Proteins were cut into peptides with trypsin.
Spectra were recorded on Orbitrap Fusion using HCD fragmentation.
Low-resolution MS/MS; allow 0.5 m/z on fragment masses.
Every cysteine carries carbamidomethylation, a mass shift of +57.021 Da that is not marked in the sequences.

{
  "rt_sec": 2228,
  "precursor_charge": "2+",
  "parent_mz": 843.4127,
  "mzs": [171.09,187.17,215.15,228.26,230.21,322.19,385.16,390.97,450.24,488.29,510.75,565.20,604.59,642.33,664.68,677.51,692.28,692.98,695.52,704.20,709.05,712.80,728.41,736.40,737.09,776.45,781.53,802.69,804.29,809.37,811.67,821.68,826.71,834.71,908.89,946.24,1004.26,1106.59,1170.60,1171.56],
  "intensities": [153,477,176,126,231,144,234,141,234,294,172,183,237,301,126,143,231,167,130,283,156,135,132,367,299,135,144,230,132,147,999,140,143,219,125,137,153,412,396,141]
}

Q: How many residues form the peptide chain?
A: The peptide has 15 residues.

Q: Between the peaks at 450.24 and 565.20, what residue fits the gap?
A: With a residue mass of 115.03, aspartate (D) matches the gap of 114.96.

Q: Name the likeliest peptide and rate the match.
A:
1. TLSTISNEM[+15.9949]KDFAGR (99%)

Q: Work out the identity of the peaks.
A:
m/z 187.17: a2
m/z 215.15: b2
m/z 385.16: b4-18
m/z 450.24: y4
m/z 488.29: a5
m/z 565.20: y5
m/z 642.33: y11(2+)
m/z 692.98: y12(2+)
m/z 736.40: y13(2+)
m/z 834.71: precursor-18(2+)
m/z 1170.60: y10
m/z 1171.56: y10+i

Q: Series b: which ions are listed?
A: b2.